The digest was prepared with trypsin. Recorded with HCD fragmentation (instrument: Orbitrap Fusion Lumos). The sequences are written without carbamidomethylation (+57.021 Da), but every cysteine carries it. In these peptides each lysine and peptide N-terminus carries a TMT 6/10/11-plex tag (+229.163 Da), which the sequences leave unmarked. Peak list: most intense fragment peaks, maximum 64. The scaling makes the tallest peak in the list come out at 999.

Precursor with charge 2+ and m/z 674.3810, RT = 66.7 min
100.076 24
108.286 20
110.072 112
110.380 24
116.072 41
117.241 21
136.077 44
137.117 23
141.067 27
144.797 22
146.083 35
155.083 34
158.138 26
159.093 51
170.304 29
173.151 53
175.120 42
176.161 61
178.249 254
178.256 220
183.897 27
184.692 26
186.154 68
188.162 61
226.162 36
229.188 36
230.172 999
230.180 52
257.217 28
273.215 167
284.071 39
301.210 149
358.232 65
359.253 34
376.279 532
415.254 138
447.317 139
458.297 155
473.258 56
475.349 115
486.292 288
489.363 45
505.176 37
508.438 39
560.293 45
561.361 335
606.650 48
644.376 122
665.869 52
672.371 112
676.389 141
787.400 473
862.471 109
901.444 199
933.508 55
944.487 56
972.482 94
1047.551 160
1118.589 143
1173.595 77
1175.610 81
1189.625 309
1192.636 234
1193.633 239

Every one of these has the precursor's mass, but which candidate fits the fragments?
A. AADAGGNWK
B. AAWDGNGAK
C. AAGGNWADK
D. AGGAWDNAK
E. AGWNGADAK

Answer: D
Tally of matched b and y ions: 5 for A, 6 for B, 6 for C, 15 for D and 7 for E.

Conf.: 99%
Identified fragments:
- 159.093: immonium W
- 230.172: whole tag
- 273.215: a1
- 301.210: b1
- 358.232: b2
- 359.253: y1-NH3
- 376.279: y1
- 415.254: b3
- 447.317: y2
- 458.297: a4
- 486.292: b4
- 561.361: y3
- 644.376: a5
- 665.869: parent-NH3 2+
- 672.371: b5
- 676.389: y4
- 787.400: b6
- 862.471: y5
- 901.444: b7
- 933.508: y6
- 944.487: a8
- 972.482: b8
- 1047.551: y8